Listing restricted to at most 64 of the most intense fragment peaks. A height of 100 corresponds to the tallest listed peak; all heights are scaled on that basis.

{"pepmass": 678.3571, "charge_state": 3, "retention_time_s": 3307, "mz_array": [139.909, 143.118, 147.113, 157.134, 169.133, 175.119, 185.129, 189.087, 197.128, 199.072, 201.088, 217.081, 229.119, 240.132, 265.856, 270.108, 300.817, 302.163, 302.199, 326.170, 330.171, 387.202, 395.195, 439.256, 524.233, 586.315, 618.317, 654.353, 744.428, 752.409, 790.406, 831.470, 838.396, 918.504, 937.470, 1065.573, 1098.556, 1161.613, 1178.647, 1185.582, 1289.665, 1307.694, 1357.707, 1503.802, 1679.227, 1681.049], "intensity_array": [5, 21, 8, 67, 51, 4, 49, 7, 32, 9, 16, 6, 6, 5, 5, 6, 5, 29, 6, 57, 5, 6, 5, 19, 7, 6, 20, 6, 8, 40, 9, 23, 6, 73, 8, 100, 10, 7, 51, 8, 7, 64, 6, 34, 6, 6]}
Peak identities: 147.113 -> y_1; 157.134 -> a_2; 169.133 -> int. PV-CO; 185.129 -> b_2; 189.087 -> int. ES-CO; 197.128 -> int. PV; 199.072 -> int. ES-H2O; 201.088 -> int. AE; 217.081 -> int. ES; 229.119 -> int. VE; 326.170 -> int. EPV; 439.256 -> int. PVEL; 654.353 -> y_11++; 744.428 -> y_6; 752.409 -> y_13++; 831.470 -> y_7; 918.504 -> y_8; 1065.573 -> y_9; 1161.613 -> y_10-NH3; 1178.647 -> y_10; 1289.665 -> y_11-H2O; 1307.694 -> y_11; 1503.802 -> y_13
Possible sequences:
1. IAESEPVELFSSAQRIEK, 99%
Molecular formula: C89H145N23O31 | Calculated monoisotopic mass: 2032.0477 Da | Matched intensity: 79% | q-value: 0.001 | Source protein: SEED MATURATION PROTEIN 1 (SMP1, Q9LE44) | Position in protein: 38-55 | Species: Arabidopsis thaliana | Observed mass: 2032.049 Da | Order not fixed by the main ion series: I1-A2, E3-E5, P6-V7, A13-E17

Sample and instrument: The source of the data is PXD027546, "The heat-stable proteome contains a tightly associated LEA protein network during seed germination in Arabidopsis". This sample is of Arabidopsis thaliana origin. Sample details: strain: Col-0; genotype: wild type; extract: heat-stable protein fraction. Protein cleavage by trypsin. The spectra come from Q Exactive HF, and fragmentation was by HCD.